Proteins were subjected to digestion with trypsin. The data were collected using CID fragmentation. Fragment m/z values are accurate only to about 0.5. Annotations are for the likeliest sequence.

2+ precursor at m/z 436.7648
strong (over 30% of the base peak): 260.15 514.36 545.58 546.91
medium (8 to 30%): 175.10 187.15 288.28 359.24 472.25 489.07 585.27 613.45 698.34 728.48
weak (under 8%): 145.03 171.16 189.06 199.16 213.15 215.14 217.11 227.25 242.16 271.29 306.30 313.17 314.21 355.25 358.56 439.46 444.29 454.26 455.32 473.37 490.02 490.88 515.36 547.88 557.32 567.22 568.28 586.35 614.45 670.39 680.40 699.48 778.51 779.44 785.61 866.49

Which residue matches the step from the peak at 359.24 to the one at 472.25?
gap=113.01; residue=leucine or isoleucine (L/I); residue mass=113.08

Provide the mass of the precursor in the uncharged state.
With 1.00728 as the proton mass, (m/z − 1.00728) × 2 = 871.515 Da.

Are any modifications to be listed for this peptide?
No modification to report.

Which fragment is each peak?
b2 at 145.03, y1 at 175.10, b3 at 260.15, y2 at 288.28, b4 at 359.24, a5 at 444.29, b5-H2O at 454.26, b5-H2O M+1 at 455.32, b5 at 472.25, b5 M+1 at 473.37, y4 at 514.36, y4 M+1 at 515.36, b6-H2O at 567.22, b6 at 585.27, b6 M+1 at 586.35, y5 at 613.45, y5 M+1 at 614.45, b7-H2O at 680.40, b7 at 698.34, b7 M+1 at 699.48, y6 at 728.48, y7 at 785.61

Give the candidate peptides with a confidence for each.
SGDVLLIR
P(correct): 99%

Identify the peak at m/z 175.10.
The annotation at m/z 175.10 is y1, which stands for the last residue (R), charge 1+.

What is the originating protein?
Uncharacterized protein (B9G79_04000, A0A1Z3N5P7, Bdellovibrio bacteriovorus), residues 182 to 189.

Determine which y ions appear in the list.
y1, y2, y4, y5, y6 and y7.